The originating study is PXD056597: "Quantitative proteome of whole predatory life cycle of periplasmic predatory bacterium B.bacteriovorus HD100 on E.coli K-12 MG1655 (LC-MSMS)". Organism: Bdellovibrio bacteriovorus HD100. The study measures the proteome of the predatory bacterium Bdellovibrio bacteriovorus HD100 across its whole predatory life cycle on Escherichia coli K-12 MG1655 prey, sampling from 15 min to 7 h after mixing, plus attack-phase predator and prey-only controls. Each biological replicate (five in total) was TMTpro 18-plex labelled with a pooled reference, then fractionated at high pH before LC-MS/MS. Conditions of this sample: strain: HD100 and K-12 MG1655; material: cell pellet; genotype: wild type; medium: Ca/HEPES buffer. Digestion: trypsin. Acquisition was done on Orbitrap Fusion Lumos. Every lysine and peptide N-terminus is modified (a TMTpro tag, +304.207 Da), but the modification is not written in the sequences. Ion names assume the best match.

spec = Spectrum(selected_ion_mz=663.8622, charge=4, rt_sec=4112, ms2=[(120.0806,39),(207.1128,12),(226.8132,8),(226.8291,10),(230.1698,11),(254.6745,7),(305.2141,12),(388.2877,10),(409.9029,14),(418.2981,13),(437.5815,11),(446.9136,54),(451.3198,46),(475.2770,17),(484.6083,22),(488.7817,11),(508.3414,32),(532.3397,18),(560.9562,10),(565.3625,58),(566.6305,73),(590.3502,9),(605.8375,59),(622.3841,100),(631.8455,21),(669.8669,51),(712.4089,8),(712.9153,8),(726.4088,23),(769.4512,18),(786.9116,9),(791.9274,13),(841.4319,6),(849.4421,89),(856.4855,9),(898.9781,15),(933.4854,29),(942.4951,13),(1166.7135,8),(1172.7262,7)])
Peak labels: 451.32 -> y1 +K, 508.34 -> y2 +G, 254.67 -> y2 2+, 565.36 -> y3 +G, 622.38 -> y4 +G, 769.45 -> y5 +F, 856.49 -> y6 +S, 590.35 -> b3 +GVE, 488.78 -> b6 2+ +VMR, 605.84 -> b8 2+ +PH, 669.87 -> b9 2+ +Q, 446.91 -> b9 3+, 726.41 -> b10 2+ +I, 484.61 -> b10 3+, 791.93 -> b11 2+ +M, 849.44 -> b12 2+ +D, 566.63 -> b12 3+, 898.98 -> b13 2+ +V, 942.50 -> b14 2+ +S, 933.49 -> b14-H2O 2+, 120.08 -> imm. F, 305.21 -> tag ion
Plausible peptides:
  GVEVMRPHQIMDVSFGGGK, 0.99
Modified residues: only the fixed ones | Elemental formula: C104[13C]14H192N28[15N]4O32S2 | Calculated monoisotopic mass: 2651.4173 Da | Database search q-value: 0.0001 | Source protein: Uncharacterized protein (Bd1948, Q6MLQ9) | Location: 191-209